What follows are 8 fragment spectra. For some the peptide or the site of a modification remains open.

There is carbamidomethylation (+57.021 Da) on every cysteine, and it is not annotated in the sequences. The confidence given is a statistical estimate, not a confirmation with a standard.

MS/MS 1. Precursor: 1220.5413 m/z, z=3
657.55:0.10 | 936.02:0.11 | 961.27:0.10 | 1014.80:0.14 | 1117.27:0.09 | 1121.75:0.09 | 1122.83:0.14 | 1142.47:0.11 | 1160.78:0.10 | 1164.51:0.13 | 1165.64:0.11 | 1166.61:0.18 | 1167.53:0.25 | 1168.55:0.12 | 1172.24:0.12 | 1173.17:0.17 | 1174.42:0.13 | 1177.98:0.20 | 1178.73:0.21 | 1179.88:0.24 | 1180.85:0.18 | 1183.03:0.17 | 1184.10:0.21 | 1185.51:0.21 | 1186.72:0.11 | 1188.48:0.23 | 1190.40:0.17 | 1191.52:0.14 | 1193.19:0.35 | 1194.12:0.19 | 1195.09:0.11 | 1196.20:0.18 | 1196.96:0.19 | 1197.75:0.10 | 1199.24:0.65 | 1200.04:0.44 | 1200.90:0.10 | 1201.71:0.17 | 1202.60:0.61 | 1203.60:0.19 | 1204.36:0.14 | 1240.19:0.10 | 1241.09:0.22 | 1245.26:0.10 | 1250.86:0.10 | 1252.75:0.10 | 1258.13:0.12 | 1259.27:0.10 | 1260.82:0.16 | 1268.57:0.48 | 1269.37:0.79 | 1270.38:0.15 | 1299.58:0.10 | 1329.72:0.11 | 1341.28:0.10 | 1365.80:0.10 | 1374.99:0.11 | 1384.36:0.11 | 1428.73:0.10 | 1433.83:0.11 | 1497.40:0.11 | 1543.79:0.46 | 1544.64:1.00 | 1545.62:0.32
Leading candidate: M[Oxidation]YIQDKVEEYADEIFDLLDNGAHM[Oxidation]YFCGLK (confidence 0.60); another sequence or form (confidence 0.40)
Fragment ions: y_10 at 1199.24 | y_20 2+ at 1173.17 | b_19 2+ at 1174.42 | y_25 2+ at 1497.40 | y_9 at 1142.47 | y_12 at 1428.73

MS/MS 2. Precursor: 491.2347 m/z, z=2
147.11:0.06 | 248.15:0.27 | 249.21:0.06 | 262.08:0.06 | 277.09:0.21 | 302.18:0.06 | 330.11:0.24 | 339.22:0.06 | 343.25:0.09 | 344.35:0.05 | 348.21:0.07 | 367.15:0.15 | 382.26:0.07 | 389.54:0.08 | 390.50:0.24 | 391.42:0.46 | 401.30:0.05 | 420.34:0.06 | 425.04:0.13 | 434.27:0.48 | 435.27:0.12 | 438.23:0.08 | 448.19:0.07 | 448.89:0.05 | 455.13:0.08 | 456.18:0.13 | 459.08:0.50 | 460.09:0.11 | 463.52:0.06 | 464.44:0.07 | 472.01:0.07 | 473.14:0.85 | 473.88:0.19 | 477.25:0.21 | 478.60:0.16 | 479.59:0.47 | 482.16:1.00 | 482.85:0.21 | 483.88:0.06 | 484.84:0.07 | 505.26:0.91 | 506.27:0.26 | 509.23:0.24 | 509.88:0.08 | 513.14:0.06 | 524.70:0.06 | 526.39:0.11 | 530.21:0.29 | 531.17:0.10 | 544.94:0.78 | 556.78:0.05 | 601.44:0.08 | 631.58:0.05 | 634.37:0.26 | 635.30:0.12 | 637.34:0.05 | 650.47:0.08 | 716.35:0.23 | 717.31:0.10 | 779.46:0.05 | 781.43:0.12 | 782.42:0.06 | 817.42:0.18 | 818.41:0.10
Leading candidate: EAFEAWTK (confidence 0.99)
Organism: Chlamydomonas reinhardtii
Fragment ions: precursor-H2O 2+ at 482.16 | y_4 at 505.26 | y_3 at 434.27 | y_6 2+ at 391.42 | b_5-H2O at 530.21 | y_2 at 248.15 | y_4 M+1 at 506.27 | y_5 at 634.37 | b_3-H2O at 330.11 | b_6-H2O at 716.35 | b_4 at 477.25 | b_7-H2O at 817.42 | y_5 M+1 at 635.30 | y_6 at 781.43 | y_3 M+1 at 435.27 | b_5-H2O M+1 at 531.17 | b_7-H2O M+1 at 818.41 | b_6-H2O M+1 at 717.31 | b_3 at 348.21 | y_6 M+1 at 782.42 | y_1 at 147.11

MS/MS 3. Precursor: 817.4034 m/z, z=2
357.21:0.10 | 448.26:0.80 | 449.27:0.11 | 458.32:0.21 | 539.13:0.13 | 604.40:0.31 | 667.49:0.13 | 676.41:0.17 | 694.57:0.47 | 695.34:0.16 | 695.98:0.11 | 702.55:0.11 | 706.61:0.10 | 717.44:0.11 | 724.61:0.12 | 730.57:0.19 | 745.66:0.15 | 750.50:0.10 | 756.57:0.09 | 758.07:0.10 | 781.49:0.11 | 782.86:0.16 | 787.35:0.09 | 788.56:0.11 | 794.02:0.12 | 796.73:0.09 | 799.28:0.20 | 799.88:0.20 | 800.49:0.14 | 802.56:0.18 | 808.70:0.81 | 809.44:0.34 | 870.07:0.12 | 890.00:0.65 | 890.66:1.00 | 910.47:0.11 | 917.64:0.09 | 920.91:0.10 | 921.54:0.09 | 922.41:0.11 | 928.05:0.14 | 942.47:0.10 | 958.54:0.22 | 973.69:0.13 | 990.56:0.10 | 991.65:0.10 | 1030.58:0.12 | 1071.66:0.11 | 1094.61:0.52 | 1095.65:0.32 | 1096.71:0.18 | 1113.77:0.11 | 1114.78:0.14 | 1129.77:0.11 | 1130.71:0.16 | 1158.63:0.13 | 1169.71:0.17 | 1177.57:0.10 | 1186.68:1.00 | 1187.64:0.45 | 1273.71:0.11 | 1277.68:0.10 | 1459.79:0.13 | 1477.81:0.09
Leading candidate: RVSNGPFAEIDSWR (confidence 0.99)
Organism: Chlamydomonas reinhardtii
Fragment ions: b_11 at 1186.68 | precursor-H2O 2+ at 808.70 | y_3 at 448.26 | b_11 M+1 at 1187.64 | b_9 at 958.54 | b_11-NH3 at 1169.71 | y_5 at 676.41 | b_13 at 1459.79 | b_10 at 1071.66 | y_3 M+1 at 449.27 | b_12 at 1273.71 | y_10 at 1177.57 | y_13 at 1477.81 | y_6-H2O at 787.35

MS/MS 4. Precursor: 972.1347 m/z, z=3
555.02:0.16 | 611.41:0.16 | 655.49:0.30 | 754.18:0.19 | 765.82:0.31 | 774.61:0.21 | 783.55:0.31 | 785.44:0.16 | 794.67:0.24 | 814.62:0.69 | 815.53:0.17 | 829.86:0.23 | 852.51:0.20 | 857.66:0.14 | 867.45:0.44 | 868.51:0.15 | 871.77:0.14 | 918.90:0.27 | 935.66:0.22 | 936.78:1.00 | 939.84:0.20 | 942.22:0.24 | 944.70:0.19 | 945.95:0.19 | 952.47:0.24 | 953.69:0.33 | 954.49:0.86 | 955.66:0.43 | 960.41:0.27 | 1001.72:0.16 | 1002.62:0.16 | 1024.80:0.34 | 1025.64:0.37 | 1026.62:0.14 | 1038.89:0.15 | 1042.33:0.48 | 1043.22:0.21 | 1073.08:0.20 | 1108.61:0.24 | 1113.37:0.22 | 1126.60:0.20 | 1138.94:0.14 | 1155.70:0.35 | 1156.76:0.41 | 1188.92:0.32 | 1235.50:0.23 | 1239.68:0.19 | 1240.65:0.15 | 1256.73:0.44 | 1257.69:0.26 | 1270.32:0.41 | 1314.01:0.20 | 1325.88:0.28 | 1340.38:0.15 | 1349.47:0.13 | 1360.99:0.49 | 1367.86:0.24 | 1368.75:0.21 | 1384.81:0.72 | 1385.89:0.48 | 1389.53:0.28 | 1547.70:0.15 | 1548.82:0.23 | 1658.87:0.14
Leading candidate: HGACITNISATLQYGATWWQAHASAAK (confidence 0.99)
Organism: Chlamydomonas reinhardtii
Fragment ions: b_9 at 954.49 | y_13 or b_26 2+ at 1384.81 | y_25 2+ at 1360.99 | y_11 at 1256.73 | b_8 at 867.45 | b_9 M+1 at 955.66 | b_23 2+ at 1270.32 | b_10 at 1025.64 | y_10 at 1155.70 | y_19 2+ at 1024.80 | y_22 2+ at 1188.92 | y_8 at 783.55 | y_7 at 655.49 | y_26 2+ at 1389.53 | y_11 M+1 at 1257.69 | b_15 2+ at 794.67 | b_11-H2O at 1108.61 | b_13 at 1367.86 | y_14 2+ at 774.61 | b_13 M+1 at 1368.75 | b_11 at 1126.60 | b_24 2+ at 1314.01 | b_12 or y_11-NH3 at 1239.68 | y_17 2+ at 945.95 | b_25-H2O 2+ at 1340.38 | b_8 M+1 at 868.51 | b_10 M+1 at 1026.62 | b_16 at 1658.87 | b_17-H2O 2+ at 871.77 | b_25 2+ at 1349.47

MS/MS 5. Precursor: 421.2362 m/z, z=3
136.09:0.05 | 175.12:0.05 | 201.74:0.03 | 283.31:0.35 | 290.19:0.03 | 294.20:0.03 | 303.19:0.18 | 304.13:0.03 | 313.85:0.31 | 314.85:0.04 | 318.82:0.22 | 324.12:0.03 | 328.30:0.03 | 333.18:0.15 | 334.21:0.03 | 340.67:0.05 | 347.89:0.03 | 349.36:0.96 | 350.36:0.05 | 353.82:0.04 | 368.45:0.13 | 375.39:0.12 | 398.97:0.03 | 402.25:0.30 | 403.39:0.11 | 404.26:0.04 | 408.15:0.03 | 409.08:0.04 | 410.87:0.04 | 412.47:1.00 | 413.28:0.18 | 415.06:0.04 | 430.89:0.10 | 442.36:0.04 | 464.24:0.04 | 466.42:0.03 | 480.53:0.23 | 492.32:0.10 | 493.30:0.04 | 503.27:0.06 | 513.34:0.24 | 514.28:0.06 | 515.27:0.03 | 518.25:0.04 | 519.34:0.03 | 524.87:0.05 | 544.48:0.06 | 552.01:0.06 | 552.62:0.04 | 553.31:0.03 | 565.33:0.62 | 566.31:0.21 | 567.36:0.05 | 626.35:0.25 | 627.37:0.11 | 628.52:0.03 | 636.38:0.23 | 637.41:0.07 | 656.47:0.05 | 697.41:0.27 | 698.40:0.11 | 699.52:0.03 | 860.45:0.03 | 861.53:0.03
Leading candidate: KGNAAALAYVQR (confidence 0.99)
Organism: Chlamydomonas reinhardtii
Fragment ions: b_8 2+ at 349.36 | y_4 at 565.33 | y_4 2+ at 283.31 | b_7 2+ at 313.85 | y_3 at 402.25 | b_8 at 697.41 | b_7 at 626.35 | b_6 at 513.34 | y_5 at 636.38 | b_10 2+ at 480.53 | y_5 2+ at 318.82 | y_4 M+1 at 566.31 | y_2 at 303.19 | y_6 2+ at 375.39 | b_7 M+1 at 627.37 | b_8 M+1 at 698.40 | y_3 M+1 at 403.39 | b_9 2+ at 430.89 | y_5 M+1 at 637.41 | b_11 2+ at 544.48 | b_6 M+1 at 514.28 | y_1 at 175.12 | imm. Y at 136.09 | y_7 2+ at 410.87 | b_5 at 442.36 | b_9 at 860.45

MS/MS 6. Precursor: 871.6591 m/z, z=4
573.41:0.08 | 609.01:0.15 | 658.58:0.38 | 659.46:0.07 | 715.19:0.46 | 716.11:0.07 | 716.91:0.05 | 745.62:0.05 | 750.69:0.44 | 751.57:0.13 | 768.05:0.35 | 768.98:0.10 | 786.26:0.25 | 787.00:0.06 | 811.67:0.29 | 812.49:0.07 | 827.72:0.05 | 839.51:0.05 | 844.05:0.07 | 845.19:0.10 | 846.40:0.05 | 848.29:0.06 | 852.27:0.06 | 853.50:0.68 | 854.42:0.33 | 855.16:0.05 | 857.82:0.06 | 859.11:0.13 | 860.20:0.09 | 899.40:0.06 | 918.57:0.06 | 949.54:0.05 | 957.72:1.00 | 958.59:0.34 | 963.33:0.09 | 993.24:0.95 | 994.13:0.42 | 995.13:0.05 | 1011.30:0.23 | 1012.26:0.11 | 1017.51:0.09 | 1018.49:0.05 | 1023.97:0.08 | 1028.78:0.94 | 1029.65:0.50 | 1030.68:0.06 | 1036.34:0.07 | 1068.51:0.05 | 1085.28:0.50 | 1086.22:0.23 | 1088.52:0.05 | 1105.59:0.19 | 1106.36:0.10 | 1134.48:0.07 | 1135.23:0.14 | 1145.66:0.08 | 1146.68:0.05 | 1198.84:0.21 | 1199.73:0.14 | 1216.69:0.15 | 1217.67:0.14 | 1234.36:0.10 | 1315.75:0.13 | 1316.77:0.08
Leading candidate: AVIDDGFAEVAGAVLAAYESGELAAAM[Oxidation]AQGHDGYK (confidence 0.90)
Organism: Chlamydomonas reinhardtii
Fragment ions: y_18 2+ at 957.72 | y_19 2+ at 993.24 | y_20 2+ at 1028.78 | y_21 2+ at 1085.28 | y_15 2+ at 768.05 | y_16 2+ at 811.67 | b_17 2+ or y_7-H2O at 786.26 | y_24 2+ at 1198.84 | b_13 at 1216.69 | b_13 2+ at 609.01 | b_13 M+1 at 1217.67 | b_14 at 1315.75 | y_25 2+ at 1234.36 | b_10 at 1017.51 | b_12 at 1145.66 | b_14 M+1 at 1316.77 | y_22 2+ at 1134.48 | b_9 at 918.57 | b_10 M+1 at 1018.49 | b_22 2+ at 1068.51 | b_12 M+1 at 1146.68 | b_11 at 1088.52

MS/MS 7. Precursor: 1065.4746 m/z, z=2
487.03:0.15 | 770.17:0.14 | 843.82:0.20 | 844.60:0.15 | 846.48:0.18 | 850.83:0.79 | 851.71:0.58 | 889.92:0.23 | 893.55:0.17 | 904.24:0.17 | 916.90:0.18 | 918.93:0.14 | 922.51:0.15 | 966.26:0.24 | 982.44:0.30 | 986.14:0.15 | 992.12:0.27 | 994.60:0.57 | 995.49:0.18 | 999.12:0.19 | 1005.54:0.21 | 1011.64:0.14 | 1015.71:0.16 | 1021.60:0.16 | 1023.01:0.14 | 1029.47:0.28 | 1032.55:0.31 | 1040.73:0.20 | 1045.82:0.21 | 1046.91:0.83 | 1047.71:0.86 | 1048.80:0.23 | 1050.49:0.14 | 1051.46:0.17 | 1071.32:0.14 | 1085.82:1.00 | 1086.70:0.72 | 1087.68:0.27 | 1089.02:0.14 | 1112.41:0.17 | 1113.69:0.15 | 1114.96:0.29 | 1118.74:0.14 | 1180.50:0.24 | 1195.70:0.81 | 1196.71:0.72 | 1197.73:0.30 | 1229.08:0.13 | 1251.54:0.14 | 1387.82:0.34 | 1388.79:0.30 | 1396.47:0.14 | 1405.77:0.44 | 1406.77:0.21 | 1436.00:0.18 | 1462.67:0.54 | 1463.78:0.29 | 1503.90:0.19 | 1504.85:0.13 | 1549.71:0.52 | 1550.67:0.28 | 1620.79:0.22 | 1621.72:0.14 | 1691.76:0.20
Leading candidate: AAGPAAAASGPQWTADDCAWR (confidence 0.90)
Organism: Chlamydomonas reinhardtii
Fragment ions: y_8 or y_19 2+ at 994.60 | y_12 at 1462.67 | y_13 at 1549.71 | y_11 at 1405.77 | y_12 M+1 at 1463.78 | y_13 M+1 at 1550.67 | y_9 at 1180.50 | y_18 2+ at 966.26 | y_14 at 1620.79 | y_11 M+1 at 1406.77 | y_15 at 1691.76 | y_15 2+ at 846.48 | y_7 at 893.55 | a_12 at 922.51 | y_14 M+1 at 1621.72

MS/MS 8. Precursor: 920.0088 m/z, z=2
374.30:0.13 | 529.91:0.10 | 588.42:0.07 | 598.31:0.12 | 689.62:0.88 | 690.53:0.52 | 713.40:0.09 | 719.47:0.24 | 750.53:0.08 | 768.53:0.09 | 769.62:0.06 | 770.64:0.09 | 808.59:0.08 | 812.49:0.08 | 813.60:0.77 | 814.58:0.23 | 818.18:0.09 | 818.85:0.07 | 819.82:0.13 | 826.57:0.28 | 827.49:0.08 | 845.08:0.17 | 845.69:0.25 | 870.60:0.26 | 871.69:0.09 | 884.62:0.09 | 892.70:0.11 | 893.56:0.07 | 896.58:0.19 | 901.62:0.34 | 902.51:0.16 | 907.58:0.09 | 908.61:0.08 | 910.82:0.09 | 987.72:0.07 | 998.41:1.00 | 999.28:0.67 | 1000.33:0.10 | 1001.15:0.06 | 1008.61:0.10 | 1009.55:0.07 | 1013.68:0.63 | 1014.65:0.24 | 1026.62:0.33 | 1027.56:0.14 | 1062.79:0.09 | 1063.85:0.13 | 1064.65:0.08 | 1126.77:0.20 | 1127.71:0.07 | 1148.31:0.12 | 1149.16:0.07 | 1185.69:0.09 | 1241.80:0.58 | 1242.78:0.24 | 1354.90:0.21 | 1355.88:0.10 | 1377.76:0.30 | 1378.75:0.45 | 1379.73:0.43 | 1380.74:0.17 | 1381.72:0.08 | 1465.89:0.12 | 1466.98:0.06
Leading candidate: GLEGQIDIVTPQTIGGLK (confidence 0.90)
Organism: Chlamydomonas reinhardtii
Fragment ions: y_8 at 813.60 | y_10 at 1013.68 | y_12 at 1241.80 | b_10 at 1026.62 | b_8 at 826.57 | y_12 M+1 at 1242.78 | y_10 M+1 at 1014.65 | y_8 M+1 at 814.58 | y_13 at 1354.90 | y_11 at 1126.77 | y_9-H2O at 896.58 | b_10 M+1 at 1027.56 | y_4 at 374.30 | b_6 at 598.31 | b_14 at 1465.89 | b_10-H2O at 1008.61 | y_13 M+1 at 1355.88 | y_15 2+ at 770.64 | b_9-H2O at 907.58 | b_7 at 713.40 | b_8-H2O at 808.59 | b_8 M+1 at 827.49 | y_11 M+1 at 1127.71 | y_6 at 588.42 | b_14 M+1 at 1466.98

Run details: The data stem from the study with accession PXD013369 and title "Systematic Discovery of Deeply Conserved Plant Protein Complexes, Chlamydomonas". Species sampled: Chlamydomonas reinhardtii. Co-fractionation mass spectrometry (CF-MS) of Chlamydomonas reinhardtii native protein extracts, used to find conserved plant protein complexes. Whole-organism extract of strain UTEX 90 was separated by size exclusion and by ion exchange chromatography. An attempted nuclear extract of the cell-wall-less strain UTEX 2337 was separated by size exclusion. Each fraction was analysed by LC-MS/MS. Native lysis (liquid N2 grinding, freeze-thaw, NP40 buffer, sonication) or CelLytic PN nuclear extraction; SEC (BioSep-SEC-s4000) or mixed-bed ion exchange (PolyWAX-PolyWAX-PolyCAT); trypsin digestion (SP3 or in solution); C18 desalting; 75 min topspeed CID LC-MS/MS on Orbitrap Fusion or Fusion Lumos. Recorded for this sample: run type: fraction series; strain: UTEX 2337 (cell wall-less); material: whole cells; extract: nuclear extract (CelLytic PN kit); method: size exclusion fractionation (BioSep-SEC-s4000), Orbitrap Fusion; fraction: 34. The peptides come from proteins digested with trypsin. Low-resolution MS/MS; allow 0.5 m/z on fragment masses.